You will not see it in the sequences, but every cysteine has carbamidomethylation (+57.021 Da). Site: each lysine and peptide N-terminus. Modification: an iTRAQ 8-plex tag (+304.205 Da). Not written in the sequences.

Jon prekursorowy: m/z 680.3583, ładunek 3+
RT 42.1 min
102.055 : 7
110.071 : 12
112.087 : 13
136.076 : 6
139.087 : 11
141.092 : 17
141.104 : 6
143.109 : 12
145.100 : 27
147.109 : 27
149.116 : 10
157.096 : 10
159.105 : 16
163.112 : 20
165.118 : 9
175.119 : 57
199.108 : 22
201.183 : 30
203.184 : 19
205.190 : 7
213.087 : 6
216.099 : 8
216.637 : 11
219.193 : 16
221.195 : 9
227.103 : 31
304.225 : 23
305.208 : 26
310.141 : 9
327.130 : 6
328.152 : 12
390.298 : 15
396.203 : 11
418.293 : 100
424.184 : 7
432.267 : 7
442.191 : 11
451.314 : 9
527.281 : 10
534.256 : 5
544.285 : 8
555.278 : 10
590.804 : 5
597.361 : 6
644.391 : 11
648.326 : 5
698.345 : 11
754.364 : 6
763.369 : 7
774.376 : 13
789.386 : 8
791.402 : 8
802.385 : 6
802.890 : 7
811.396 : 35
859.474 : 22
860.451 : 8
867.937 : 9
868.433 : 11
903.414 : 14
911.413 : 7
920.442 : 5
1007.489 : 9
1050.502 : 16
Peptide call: LPETNLFETEETRR
Confidence in the match: 99%
Modifications: only the fixed ones | Chemical formula: C81[13C]7H143N24[15N]O30 | Calculated monoisotopic mass: 2038.0638 Da | Mass error: -5.3 ppm | Bonds covered: 8 of 13 | Observed mass: 2038.053 Da | Residues the ladder does not order: P2-E3, T4-N5, T9-E11, T12-R13
Peak identities:
b1 418.293
y1 175.119
y13^2+ 811.396
int. PE 227.103
int. PE-28 199.108
b5 859.474
y8-17 1050.502
a1 390.298
y7-17 903.414
immonium R-17 112.087
y6-17 774.376
int. PET 328.152
b3 644.391
y11^2+ 698.345
y6^2+ 396.203
int. PETN 442.191
y3^2+ 216.637
int. PETNL 555.278
int. PET-18 310.141
int. TN 216.099
y6 791.402
y4-17 544.285
immonium E 102.055
y13-17^2+ 802.890
y3 432.267
y12-17^2+ 754.364
y13-18^2+ 802.385
y9^2+ 590.804
y8^2+ 534.256
y7 920.442

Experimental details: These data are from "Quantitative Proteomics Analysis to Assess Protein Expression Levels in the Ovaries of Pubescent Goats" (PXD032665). Sample origin: Capra hircus. The digest was prepared with trypsin. Instrument for these spectra: Q Exactive HF.